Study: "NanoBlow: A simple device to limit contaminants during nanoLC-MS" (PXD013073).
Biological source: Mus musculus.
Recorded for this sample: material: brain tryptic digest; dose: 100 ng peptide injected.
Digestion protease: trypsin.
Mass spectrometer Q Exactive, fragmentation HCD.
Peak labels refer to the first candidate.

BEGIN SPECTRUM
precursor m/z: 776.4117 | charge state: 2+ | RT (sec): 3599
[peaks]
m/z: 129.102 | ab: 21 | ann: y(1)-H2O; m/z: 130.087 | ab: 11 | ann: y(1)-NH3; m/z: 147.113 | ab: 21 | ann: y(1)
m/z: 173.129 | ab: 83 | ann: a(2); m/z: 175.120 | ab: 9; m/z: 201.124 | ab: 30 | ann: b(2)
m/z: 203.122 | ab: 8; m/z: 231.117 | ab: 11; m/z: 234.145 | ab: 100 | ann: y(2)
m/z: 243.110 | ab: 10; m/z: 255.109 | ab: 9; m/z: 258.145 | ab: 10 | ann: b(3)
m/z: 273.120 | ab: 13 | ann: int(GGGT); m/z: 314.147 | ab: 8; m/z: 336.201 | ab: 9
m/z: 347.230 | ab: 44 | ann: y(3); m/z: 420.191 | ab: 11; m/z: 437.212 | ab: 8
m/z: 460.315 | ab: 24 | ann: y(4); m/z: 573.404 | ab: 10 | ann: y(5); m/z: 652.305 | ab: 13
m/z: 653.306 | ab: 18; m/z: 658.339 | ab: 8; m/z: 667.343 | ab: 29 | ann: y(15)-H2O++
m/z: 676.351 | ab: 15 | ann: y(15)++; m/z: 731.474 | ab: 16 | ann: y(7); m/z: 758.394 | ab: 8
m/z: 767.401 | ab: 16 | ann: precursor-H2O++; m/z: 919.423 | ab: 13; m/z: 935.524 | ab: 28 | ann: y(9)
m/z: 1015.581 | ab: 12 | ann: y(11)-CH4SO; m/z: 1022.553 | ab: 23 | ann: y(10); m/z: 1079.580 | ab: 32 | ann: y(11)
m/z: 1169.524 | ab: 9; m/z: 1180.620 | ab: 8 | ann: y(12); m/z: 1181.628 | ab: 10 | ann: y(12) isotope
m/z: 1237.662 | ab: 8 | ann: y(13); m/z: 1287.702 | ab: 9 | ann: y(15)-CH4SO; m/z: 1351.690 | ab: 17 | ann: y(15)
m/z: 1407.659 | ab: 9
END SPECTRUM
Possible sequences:
1. SLGGGTGSGM[Oxidation]GTLLISK (99%)
Modified residues: oxidation on M10
Elemental formula: C64H114N18O24S
Theoretical neutral mass: 1550.7974 Da
Mass error: +7.4 ppm
Intensity explained: 79%
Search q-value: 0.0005
Measured neutral mass: 1550.809 Da
Order not fixed by the main ion series: S1-L2, G9-M10, G11-T12